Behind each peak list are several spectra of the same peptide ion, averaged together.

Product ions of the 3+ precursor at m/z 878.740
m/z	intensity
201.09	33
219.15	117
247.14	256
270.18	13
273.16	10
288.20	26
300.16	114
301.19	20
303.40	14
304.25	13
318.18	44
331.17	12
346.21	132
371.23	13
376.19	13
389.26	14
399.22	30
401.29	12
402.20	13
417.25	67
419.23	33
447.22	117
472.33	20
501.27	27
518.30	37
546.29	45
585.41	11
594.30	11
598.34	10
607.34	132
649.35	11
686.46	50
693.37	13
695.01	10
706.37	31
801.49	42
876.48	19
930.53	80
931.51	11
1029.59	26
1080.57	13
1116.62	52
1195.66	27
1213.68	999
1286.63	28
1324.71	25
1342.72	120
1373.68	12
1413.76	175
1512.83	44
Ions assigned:
m/z 594.30: y5
m/z 693.37: y6 +V
Sequence: VEC(cam)LELDN(deam)LM(ox)ETAYATAVSANFR, 60%; or AVFERTWM(ox)GDEANMPQTLQEHK, 10%; or none of these, 30%
Different peptides fit this precursor.

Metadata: The biological source of the sample is Escherichia coli. The fragments were produced by HCD.